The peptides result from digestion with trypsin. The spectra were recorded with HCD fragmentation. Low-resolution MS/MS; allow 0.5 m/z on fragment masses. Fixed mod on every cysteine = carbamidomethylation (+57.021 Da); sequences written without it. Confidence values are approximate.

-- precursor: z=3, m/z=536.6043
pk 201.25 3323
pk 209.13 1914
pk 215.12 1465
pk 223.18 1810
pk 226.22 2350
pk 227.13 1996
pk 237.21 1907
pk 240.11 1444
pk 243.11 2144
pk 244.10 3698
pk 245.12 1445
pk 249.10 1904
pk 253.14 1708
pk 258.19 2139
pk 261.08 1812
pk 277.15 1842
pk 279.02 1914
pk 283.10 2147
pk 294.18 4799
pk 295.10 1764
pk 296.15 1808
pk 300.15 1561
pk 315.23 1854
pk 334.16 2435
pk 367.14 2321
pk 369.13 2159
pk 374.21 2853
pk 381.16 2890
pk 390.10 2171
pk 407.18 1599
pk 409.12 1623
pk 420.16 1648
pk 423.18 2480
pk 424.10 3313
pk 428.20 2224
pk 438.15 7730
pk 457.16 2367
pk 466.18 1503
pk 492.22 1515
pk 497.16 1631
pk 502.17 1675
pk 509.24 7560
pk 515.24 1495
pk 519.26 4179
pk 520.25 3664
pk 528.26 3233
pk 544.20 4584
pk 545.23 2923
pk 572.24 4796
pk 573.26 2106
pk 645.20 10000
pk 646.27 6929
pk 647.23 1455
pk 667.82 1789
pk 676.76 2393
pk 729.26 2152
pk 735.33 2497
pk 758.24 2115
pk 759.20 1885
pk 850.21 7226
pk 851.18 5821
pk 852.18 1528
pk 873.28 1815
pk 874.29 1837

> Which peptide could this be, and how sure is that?
KGELSGYDITSYFK
Confidence: confident
Could also be: none found

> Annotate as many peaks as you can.
y2 (294.18), y3 (457.16), y4 (544.20), y5 (645.20), y6 (758.24), y7 (873.28), b4 (428.20), b5 (515.24), b5(2+) (258.19), b6 (572.24), b7 (735.33), b8 (850.21), b5-H2O (497.16), b6 M+1 (573.26)

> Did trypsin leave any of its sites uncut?
The number of missed sites is 1: after K1.